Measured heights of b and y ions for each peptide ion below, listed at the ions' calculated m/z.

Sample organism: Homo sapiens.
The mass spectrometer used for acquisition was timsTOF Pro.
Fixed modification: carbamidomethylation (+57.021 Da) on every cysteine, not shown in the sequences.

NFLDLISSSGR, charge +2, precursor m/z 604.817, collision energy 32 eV
	375.203,"100" (b3)
	406.204,"49" (y4)
	490.230,"66" (b4)
	493.237,"60" (y5)
	606.321,"64" (y6)
	719.405,"85" (y7)
	834.432,"67" (y8)
	947.516,"75" (y9)

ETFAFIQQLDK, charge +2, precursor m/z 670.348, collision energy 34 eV
	262.140,"88" (y2)
	375.224,"54" (y3)
	503.282,"79" (y4)
	596.271,"100" (b5)
	631.341,"89" (y5)
	709.356,"95" (b6)
	744.425,"84" (y6)
	891.493,"69" (y7)

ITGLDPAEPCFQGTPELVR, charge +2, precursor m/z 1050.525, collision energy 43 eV
	385.245,"74" (b4)
	500.271,"79" (b5)
	613.367,"100" (y5)
	668.361,"92" (b7)
	714.414,"42" (y6)
	797.404,"18" (b8)
	894.457,"48" (b9)
	899.495,"76" (y8)
	1046.563,"38" (y9)
	1054.487,"63" (b10)
	1201.556,"54" (b11)
	1303.646,"22" (y11)

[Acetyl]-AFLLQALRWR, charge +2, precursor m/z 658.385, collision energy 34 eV
	261.123,"100" (b2)
	374.207,"61" (b3)
	615.350,"47" (b5)
	701.421,"23" (y5)
	942.563,"42" (y7)
	1055.647,"24" (y8)

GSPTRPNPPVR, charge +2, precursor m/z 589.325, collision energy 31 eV
	468.293,"100" (y4)
	582.336,"73" (y5)
	679.389,"67" (y6)
	710.358,"94" (b7)
	807.411,"82" (b8)
	904.464,"73" (b9)

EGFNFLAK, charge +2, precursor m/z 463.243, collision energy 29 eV
	331.234,"81" (y3)
	478.302,"100" (y4)
	592.345,"79" (y5)
	739.414,"6" (y6)
	796.435,"51" (y7)

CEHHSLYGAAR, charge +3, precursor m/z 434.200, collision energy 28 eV
	246.156,"87" (y2)
	374.215,"69" (y4)
	427.139,"100" (b3)
	537.278,"67" (y5)
	564.198,"52" (b4)
	650.362,"78" (y6)
	651.230,"43" (b5)
	737.394,"60" (y7)
	874.453,"61" (y8)

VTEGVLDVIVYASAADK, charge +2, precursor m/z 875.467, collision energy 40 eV
	387.187,"58" (b4)
	404.214,"44" (y4)
	486.256,"100" (b5)
	491.246,"35" (y5)
	562.283,"42" (y6)
	599.340,"45" (b6)
	714.367,"58" (b7)
	725.346,"52" (y7)
	813.435,"35" (b8)
	824.415,"52" (y8)
	926.519,"44" (b9)
	937.499,"52" (y9)
	1036.567,"60" (y10)
	1151.594,"41" (y11)
	1264.678,"62" (y12)